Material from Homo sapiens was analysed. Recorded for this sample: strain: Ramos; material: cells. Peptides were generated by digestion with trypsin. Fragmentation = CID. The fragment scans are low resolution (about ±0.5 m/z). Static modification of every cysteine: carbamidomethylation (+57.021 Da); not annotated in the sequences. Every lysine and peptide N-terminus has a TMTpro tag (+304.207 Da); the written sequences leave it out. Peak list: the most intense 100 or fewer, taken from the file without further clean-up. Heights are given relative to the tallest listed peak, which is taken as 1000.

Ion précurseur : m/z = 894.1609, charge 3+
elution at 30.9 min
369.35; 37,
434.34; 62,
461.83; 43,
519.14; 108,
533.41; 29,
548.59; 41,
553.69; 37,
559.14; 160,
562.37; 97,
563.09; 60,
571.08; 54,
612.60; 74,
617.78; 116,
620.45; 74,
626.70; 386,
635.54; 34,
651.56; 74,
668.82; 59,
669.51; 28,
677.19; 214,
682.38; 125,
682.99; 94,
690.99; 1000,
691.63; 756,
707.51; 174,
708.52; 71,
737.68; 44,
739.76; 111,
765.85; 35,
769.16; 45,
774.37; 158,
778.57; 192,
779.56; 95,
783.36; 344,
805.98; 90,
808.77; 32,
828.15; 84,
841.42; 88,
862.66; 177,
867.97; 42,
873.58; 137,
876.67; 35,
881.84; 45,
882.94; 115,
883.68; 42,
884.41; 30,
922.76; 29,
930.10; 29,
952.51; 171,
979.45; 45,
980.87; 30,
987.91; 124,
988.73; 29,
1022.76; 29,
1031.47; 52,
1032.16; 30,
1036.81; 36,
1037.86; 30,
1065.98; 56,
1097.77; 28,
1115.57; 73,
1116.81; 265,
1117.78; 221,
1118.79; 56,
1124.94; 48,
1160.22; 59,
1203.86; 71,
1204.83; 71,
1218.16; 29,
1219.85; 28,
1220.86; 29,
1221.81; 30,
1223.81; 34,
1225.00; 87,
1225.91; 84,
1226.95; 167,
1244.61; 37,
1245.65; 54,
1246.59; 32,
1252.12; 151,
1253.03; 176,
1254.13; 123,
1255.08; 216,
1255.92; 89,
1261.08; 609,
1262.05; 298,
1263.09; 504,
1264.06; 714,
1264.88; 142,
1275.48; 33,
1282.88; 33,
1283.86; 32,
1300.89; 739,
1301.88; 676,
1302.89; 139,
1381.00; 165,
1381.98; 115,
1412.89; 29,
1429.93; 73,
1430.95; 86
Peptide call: KANNSQEPSPQLASSVASTR (secure)
Modified residues: only the fixed ones; Explained intensity: 43%; Source protein: PDZ and LIM domain protein 5 (PDLIM5, Q96HC4); Organism: Homo sapiens
Ions assigned: y4+ 434.34 | y5+ +V 533.41 | y6+ +S 620.45 | y7+ +S 707.51 | y8+ +A 778.57 | y11+ +PQL 1116.81 | y11++ 559.14 | y12+ +S 1203.86 | y13+ +P 1300.89 | y14+ +E 1429.93 | b1+ +K 737.68 | b2+ +A 808.77 | b3+ +N 922.76 | b4+ +N 1036.81 | b4++ 519.14 | b6++ +SQ 626.70 | b7+ +E 1381.00 | b7++ 690.99 | b8++ +P 739.76 | b9++ +S 783.36 | b12++ +PQL 952.51 | b13++ +A 987.91 | y9-H2O+ 873.58 | y13-H2O+ 1282.88 | y14-NH3+ 1412.89 | y7+ isotope 708.52 | b4+ isotope 1037.86 | y11+ isotope 1117.78 | y13+ isotope 1301.88 | b7+ isotope 1381.98